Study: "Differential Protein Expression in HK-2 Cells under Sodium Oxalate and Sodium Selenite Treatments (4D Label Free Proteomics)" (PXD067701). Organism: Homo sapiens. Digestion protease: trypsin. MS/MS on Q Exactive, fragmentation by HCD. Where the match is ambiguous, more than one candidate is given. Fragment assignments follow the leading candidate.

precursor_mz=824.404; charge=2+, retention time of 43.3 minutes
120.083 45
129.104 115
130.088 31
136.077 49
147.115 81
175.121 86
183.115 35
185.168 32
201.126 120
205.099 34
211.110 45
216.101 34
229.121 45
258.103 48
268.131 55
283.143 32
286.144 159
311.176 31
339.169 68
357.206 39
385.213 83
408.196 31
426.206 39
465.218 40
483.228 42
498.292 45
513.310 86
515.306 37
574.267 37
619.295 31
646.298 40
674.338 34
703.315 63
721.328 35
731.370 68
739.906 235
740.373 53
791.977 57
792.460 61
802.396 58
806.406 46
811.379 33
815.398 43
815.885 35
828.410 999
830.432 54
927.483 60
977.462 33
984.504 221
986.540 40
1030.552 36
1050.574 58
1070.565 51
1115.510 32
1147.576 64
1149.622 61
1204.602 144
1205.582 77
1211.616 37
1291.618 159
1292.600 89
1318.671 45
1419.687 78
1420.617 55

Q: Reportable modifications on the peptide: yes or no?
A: No modifications to list.

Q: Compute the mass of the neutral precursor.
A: Neutral mass: 1646.793 Da; formula: (m/z − 1.00728) × 2.

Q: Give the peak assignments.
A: 175.121 y1 | 674.338 y5 | 731.370 y6 | 828.410 y7 | 927.483 y8 | 984.504 y9 | 1147.576 y10 | 1204.602 y11 | 1291.618 y12 | 1419.687 y14 | 229.121 b2 | 286.144 b3 | 721.328 b8 | 811.379 y7-NH3 | 211.110 b2-H2O | 268.131 b3-H2O | 339.169 b4-H2O | 426.206 b5-H2O | 483.228 b6-H2O | 646.298 b7-H2O | 703.315 b8-H2O | 802.396 b9-H2O | 201.126 a2 | 815.398 parent-H2O^2+ | 815.885 parent-NH3^2+ | 216.101 internal-GAS | 311.176 internal-GVPG | 136.077 Y immonium

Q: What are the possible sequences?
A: EVGASGYGVPGPTWDR
Conf.: secure, 99%

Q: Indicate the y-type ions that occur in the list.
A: y1, y5, y6, y7, y8, y9, y10, y11, y12 and y14.

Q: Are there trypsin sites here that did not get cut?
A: Missed cleavages: none.

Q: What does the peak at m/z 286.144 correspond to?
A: m/z 286.144 represents b3, namely the first 3 residues (EVG), charge 1+.

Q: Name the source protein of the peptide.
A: ATP-dependent RNA helicase A (DHX9, Q08211), residues 126 to 141.